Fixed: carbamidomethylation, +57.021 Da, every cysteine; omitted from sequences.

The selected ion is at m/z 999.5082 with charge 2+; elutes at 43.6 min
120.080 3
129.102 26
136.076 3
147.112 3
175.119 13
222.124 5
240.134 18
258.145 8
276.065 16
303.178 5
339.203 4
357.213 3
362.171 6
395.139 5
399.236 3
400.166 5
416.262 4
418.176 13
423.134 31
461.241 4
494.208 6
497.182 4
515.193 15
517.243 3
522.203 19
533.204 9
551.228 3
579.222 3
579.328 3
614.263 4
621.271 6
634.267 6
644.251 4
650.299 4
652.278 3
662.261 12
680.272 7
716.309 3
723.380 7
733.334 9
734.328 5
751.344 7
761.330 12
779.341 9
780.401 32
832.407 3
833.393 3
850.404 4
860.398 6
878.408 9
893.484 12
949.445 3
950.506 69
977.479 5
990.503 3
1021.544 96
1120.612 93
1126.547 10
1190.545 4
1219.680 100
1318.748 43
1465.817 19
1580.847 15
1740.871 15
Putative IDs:
- EKCDFVVVAGIGGSYLGAR [99%]
Mods: only the fixed ones; Chemical formula: C88H140N24O27S; Precursor mass error: -1.1 ppm; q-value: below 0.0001; Source protein: Glucose-6-phosphate isomerase (pgi, A0A2G9IE43); Residues: 71-89; Measured neutral mass: 1997.002 Da
Fragment matches: 120.080 immonium F, 136.076 immonium Y, 175.119 y1+, 240.134 b2-H2O+, 258.145 b2+, 276.065 CD internal, 303.178 y3+, 362.171 DFV internal, 399.236 y4-NH3+, 400.166 b3-H2O+, 416.262 y4+, 418.176 b3+, 423.134 CDF internal, 461.241 DFVV internal, 515.193 b4-H2O+, 522.203 CDFV internal, 533.204 b4+, 551.228 KCDF internal, 579.328 y5+, 652.278 a5+, 662.261 b5-H2O+, 680.272 b5+, 723.380 y7+, 751.344 a6+, 761.330 b6-H2O+, 779.341 b6+, 780.401 y8+, 860.398 b7-H2O+, 878.408 b7+, 893.484 y9+, 950.506 y10+, 977.479 b8+, 990.503 p-H2O++, 1021.544 y11+, 1120.612 y12+, 1219.680 y13+, 1318.748 y14+, 1465.817 y15+, 1580.847 y16+, 1740.871 y17+

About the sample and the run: Sample species: Prevotella intermedia ATCC 25611 = DSM 20706. Experimental condition: strain: ATCC 25611; medium: brain-heart infusion and tryptic soy broth with hemin, vitamin K and cysteine; time: 24 h growth. The proteins had been digested by trypsin. Instrument | Orbitrap Fusion Lumos.